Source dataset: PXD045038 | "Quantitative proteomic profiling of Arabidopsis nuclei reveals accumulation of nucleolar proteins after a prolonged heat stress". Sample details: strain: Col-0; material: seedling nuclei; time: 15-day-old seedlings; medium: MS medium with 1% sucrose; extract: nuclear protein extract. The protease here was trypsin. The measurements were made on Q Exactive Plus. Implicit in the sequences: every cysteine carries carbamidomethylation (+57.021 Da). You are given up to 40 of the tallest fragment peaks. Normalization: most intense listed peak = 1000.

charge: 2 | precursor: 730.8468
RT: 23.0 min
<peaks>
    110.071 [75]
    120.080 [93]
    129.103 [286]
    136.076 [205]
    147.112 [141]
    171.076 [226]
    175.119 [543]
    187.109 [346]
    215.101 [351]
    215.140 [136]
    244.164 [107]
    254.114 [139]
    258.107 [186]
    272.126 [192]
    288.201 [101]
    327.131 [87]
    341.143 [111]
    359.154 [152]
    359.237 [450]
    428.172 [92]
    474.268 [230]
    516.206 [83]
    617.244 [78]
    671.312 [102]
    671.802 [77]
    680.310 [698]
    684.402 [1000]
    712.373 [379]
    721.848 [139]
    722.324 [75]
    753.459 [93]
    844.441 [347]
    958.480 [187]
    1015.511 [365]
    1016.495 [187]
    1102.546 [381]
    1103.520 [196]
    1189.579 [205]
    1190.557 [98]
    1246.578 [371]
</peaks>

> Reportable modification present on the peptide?
Yes (oxidation on P2).

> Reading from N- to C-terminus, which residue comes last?
Arginine, R.

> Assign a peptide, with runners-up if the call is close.
TP(+15.99)GSSGNCPIDALR, probability 90%

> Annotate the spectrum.
171.076 int(P(+15.99)G), 175.119 y1, 187.109 a2, 215.101 b2, 254.114 b3-H2O, 258.107 int(P(+15.99)GS), 272.126 b3, 288.201 y2, 341.143 b4-H2O, 359.154 b4, 359.237 y3, 428.172 b5-H2O, 474.268 y4, 516.206 int(P(+15.99)GSSGN), 617.244 b7, 671.312 y13-H2O++, 671.802 y13-NH3++, 680.310 y13++, 684.402 y6, 721.848 prec-H2O++, 722.324 prec-NH3++, 844.441 y7, 958.480 y8, 1015.511 y9, 1102.546 y10, 1189.579 y11, 1246.578 y12

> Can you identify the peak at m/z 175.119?
Identity of m/z 175.119: y1 - the last residue (R), charge 1+.

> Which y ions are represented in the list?
y1, y2, y3, y4, y6, y7, y8, y9, y10, y11, y12 and y13.

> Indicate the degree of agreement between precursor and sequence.
The expected m/z is 730.8435, making the error +4.5 ppm.